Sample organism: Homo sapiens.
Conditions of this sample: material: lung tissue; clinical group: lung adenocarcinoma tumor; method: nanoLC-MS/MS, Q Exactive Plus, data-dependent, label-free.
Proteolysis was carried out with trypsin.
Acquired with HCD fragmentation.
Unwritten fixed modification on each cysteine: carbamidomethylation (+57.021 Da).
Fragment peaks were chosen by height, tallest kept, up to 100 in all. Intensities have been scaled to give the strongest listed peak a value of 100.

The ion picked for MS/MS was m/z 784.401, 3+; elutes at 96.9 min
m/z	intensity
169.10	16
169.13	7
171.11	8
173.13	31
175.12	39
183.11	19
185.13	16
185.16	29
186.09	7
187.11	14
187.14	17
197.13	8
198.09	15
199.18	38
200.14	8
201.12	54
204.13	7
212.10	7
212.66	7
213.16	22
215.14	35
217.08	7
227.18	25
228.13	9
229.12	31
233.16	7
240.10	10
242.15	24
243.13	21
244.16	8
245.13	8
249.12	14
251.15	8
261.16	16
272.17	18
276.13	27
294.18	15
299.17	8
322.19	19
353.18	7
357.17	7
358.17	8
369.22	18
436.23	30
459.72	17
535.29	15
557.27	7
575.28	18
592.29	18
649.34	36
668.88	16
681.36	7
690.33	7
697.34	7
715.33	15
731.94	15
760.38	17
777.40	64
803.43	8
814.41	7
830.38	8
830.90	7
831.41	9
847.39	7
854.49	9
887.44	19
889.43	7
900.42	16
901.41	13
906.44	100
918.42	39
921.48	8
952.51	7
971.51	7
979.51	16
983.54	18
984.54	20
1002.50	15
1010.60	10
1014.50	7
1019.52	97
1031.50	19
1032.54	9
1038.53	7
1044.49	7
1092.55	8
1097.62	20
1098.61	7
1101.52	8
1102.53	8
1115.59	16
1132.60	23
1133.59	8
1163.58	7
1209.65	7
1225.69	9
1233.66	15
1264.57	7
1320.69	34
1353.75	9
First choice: EVFQASANALSTLLEQNVNFR, probability 99%
Elemental formula: C103H163N29O34; Share of listed intensity explained: 59%; Bonds covered: 15 of 20; Protein: Leucine-rich repeat serine/threonine-protein kinase 2 (LRRK2, Q5S007); Protein positions: 413-433; Protein's organism: Homo sapiens; Observed mass: 2350.181 Da; Order not shown by the fragments: E1-V2, F3-A5, S6-N8
Peaks accounted for: 175.12 (y1+), 185.13 (internal AL), 186.09 (internal AN), 187.14 (internal TL-CO), 197.13 (internal TL-H2O), 199.18 (internal LL-CO), 201.12 (a2+), 215.14 (internal TL), 227.18 (internal LL), 229.12 (b2+), 243.13 (internal LE), 276.13 (internal FQ), 299.17 (internal NAL), 322.19 (y2+), 358.17 (b3-H2O+), 436.23 (y3+), 535.29 (y4+), 557.27 (b5-H2O+), 575.28 (b5+), 649.34 (y5+), 715.33 (b7-H2O+), 760.38 (y6-NH3+), 777.40 (y6+), 830.38 (b8-NH3+), 847.39 (b8+), 900.42 (b9-H2O+), 901.41 (b9-NH3+), 906.44 (y7+), 918.42 (b9+), 979.51 (y18-H2O++), 1002.50 (y8-NH3+), 1019.52 (y8+), 1031.50 (b10+), 1101.52 (b11-NH3+), 1102.53 (b11-NH3+ isotope), 1115.59 (y9-NH3+), 1132.60 (y9+), 1233.66 (y10+), 1320.69 (y11+)